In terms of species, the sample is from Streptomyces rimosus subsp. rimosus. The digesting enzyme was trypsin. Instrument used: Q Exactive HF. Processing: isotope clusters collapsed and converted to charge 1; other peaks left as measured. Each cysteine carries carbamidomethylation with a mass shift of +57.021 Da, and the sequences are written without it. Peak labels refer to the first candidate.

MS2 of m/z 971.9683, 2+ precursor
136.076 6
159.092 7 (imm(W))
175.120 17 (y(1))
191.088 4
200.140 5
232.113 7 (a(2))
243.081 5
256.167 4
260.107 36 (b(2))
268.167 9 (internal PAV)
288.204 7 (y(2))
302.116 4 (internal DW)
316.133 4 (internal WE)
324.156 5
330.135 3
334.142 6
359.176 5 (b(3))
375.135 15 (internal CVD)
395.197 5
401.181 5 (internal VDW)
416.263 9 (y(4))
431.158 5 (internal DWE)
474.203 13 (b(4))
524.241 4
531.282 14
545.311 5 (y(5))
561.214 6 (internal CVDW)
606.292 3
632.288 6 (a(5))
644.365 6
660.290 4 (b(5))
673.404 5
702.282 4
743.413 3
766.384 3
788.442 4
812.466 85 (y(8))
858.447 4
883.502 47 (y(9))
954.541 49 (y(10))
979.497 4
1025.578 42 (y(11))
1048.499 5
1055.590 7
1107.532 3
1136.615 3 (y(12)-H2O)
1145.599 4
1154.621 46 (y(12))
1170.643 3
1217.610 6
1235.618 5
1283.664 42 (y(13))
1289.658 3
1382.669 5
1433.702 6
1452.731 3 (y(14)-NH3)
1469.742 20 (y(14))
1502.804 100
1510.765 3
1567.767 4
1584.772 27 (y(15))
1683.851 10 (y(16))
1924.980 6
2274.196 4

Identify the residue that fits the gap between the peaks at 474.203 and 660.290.
They sit 186.087 apart, and that matches tryptophan (W) (residue mass 186.079).

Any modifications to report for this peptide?
No modification to report.

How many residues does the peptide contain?
18 amino acid residues.

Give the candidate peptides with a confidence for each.
VCVDWEEAAAPAVEAGIR (0.99)

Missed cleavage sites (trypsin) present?
Count: 0.

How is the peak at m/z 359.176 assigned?
Assignment for m/z 359.176: b(3), i.e. the first 3 residues (VCV), charge 1+.

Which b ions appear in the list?
b2, b3, b4 and b5.

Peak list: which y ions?
y1, y2, y4, y5, y8, y9, y10, y11, y12, y13, y14, y15 and y16.